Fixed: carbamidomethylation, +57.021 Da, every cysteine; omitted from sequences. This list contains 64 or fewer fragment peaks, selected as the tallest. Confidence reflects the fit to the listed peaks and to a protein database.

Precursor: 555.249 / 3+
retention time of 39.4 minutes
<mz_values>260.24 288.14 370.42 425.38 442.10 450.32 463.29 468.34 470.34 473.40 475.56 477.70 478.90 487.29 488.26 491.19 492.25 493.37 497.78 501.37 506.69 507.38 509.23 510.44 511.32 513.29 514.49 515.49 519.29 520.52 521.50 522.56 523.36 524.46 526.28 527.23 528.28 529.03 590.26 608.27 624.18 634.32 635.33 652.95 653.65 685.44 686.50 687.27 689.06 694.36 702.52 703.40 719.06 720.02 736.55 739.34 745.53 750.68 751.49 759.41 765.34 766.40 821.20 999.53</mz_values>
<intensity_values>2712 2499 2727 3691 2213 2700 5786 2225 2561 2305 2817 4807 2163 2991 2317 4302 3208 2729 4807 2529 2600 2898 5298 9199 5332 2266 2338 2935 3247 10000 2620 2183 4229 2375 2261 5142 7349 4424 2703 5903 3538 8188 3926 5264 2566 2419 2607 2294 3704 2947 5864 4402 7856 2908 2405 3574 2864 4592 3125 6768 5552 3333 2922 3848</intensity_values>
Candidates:
1. YKNSMDCMM(ox)QVIK (0.95)
2. YKNSMDCM(ox)MQVIK (0.05)
Monoisotopic mass: 1662.7238 Da; Matched intensity: 23%; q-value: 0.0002; Source protein: ADP/ATP translocase (TCDM_00508, V5BWX9); Location: 252-264; Species: Trypanosoma cruzi; Neutral mass: 1662.725 Da
Labelled peaks (top candidate):
ion	m/z
y2	260.24
y4	487.29
y5	634.32
y6	765.34
y7²⁺	463.29
b5	624.18
b6	739.34
b6²⁺	370.42
b7²⁺	450.32
b10²⁺	653.65
b12²⁺	759.41
y4-NH3	470.34
y5+i	635.33
y6+i	766.40

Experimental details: Sample species: Trypanosoma cruzi Dm28c. Digestion: trypsin. The measurements were made on LTQ Orbitrap XL ETD. Fragments were measured at unit resolution, so match them within 0.5 m/z.